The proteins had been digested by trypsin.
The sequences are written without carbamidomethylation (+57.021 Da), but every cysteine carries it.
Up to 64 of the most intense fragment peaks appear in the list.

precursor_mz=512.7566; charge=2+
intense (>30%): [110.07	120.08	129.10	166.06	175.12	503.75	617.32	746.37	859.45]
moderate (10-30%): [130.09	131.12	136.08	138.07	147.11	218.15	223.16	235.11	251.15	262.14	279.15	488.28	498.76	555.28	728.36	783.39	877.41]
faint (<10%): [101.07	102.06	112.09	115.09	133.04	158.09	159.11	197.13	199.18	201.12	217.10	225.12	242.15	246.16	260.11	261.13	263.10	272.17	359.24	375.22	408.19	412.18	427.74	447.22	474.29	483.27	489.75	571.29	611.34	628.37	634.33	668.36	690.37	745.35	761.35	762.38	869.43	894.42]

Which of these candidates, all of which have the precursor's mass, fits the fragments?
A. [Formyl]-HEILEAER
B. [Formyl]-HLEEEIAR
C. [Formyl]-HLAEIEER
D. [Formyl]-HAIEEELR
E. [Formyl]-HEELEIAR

Answer: B, [Formyl]-HLEEEIAR. b and y ion matches: 5 for A, 10 for B, 5 for C, 3 for D and 6 for E.

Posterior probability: 90%
Matched peaks:
m/z 102.06: imm. E
m/z 110.07: imm. H
m/z 112.09: imm. R-NH3
m/z 138.07: a1
m/z 158.09: y1-NH3
m/z 166.06: b1
m/z 175.12: y1
m/z 246.16: y2
m/z 251.15: a2
m/z 261.13: b2-H2O
m/z 279.15: b2
m/z 359.24: y3
m/z 408.19: b3
m/z 488.28: y4
m/z 503.75: p-H2O 2+
m/z 617.32: y5
m/z 728.36: y6-H2O
m/z 746.37: y6
m/z 761.35: b6-H2O
m/z 859.45: y7